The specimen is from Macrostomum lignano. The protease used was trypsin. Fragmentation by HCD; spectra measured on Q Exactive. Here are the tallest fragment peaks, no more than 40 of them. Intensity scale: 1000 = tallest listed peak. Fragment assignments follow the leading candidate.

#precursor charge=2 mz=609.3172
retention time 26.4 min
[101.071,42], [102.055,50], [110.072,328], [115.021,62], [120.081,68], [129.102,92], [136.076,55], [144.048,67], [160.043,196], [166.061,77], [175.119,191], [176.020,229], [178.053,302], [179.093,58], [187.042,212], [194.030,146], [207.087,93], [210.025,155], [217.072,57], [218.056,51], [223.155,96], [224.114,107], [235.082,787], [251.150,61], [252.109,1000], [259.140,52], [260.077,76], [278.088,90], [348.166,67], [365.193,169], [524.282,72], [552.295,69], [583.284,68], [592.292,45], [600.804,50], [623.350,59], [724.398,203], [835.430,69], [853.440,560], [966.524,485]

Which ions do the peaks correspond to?
175.119 (y1 +R), 524.282 (y4 +TFT), 623.350 (y5 +V), 724.398 (y6 +T), 853.440 (y7 +E), 966.524 (y8 +I), 552.295 (y9(2+) +H), 252.109 (b2 +NH), 365.193 (b3 +I), 259.140 (y2-NH3), 835.430 (y7-H2O), 235.082 (b2-NH3), 348.166 (b3-NH3), 224.114 (a2), 600.804 (precursor-NH3(2+)), 223.155 (HI-CO internal), 251.150 (HI internal), 102.055 (imm E), 110.072 (imm H), 120.081 (imm F)

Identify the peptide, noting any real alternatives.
{"NHIETVTFTR": "99%"}

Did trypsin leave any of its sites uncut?
None were missed.

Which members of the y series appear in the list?
y1, y4, y5, y6, y7, y8 and y9.

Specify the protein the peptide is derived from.
VWFA domain-containing protein (A0A1I8G8D6), residues 1855 to 1864; number of other genes with the same peptide: 1.